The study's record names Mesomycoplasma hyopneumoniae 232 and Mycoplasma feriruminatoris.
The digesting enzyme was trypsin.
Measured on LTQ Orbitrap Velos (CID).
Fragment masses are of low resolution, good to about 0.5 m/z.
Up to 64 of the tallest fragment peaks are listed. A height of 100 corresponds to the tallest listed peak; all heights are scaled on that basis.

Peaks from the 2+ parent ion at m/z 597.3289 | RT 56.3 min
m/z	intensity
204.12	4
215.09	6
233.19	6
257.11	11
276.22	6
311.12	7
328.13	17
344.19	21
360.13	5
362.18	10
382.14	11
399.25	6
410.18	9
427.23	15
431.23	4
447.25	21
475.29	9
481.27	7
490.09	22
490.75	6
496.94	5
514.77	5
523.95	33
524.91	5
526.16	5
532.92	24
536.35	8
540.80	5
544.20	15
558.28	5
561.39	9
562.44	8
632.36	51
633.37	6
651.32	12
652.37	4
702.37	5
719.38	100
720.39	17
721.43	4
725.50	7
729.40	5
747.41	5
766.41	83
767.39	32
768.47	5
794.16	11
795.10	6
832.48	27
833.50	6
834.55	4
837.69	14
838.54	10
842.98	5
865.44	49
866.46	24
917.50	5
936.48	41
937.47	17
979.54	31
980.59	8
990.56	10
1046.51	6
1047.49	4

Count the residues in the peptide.
12 amino acid residues.

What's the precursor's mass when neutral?
Take the m/z, subtract 1.00728, multiply what remains by 2, and you get 1192.643 Da.

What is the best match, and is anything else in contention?
LTFISGQSGVGK
Reliability: 99%

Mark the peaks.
{"y2": 204.12, "b2": 215.09, "b3-H2O": 344.19, "b3": 362.18, "y5": 447.25, "b4": 475.29, "y11++": 540.80, "b5-H2O": 544.20, "y6-NH3": 558.28, "y7": 632.36, "y7 M+1": 633.37, "y8-NH3": 702.37, "y8": 719.38, "y8 M+1": 720.39, "b7-H2O": 729.40, "b7": 747.41, "y9": 832.48, "y9 M+1": 833.50, "y10": 979.54, "y10 M+1": 980.59, "b10": 990.56}

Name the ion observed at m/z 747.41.
The signal at m/z 747.41 is annotated b7: the first 7 residues (LTFISGQ), charge 1+.

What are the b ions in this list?
b2, b3, b4, b7 and b10.

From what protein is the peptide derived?
ABC transporter domain-containing protein (mhp395, Q600Q9, Mesomycoplasma hyopneumoniae), residues 29 to 40.